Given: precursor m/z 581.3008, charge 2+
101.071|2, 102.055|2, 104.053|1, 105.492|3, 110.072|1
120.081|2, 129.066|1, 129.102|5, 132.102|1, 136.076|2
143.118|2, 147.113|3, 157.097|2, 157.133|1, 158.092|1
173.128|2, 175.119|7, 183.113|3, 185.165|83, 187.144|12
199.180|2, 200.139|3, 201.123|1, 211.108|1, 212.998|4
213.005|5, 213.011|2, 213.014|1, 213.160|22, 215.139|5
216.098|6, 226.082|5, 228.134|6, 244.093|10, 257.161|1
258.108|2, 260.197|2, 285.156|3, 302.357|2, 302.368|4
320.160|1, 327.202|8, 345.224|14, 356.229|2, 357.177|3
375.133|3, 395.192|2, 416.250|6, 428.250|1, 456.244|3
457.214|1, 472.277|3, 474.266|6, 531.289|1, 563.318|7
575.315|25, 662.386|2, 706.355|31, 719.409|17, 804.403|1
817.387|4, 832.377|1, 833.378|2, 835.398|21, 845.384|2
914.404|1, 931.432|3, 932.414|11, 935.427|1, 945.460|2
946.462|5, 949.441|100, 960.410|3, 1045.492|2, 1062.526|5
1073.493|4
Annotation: 102.055 is E immonium, 104.053 is M immonium, 158.092 is y1-NH3, 175.119 is y1, 185.165 is a2, 200.139 is internal-IN-CO, 213.160 is b2, 216.098 is internal-NE-CO, 226.082 is internal-NE-H2O, 228.134 is internal-IN, 244.093 is internal-NE, 327.202 is b3, 345.224 is y3, 357.177 is internal-INE, 375.133 is internal-NEM, 428.250 is a4, 456.244 is b4, 474.266 is y4, 575.315 is y5, 706.355 is y6, 835.398 is y7, 931.432 is y8-H2O, 932.414 is y8-NH3, 949.441 is y8, 1045.492 is y9-NH3, 1062.526 is y9
Top candidate: VINEMTEGLR
Match confidence: almost certain
Molecular formula: C48H84N14O17S; Error: +0.9 ppm; Share of listed intensity explained: 72%; Backbone bonds with an ion: 8 of 9; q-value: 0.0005

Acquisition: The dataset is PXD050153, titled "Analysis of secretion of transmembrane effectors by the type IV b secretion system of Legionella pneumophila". The sample was taken from Legionella pneumophila. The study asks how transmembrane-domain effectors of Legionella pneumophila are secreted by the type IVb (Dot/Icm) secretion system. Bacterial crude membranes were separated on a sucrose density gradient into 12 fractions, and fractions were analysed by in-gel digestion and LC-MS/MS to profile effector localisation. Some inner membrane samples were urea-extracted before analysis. Enzymatic digestion was performed using trypsin. Data were collected with HCD fragmentation on Q Exactive.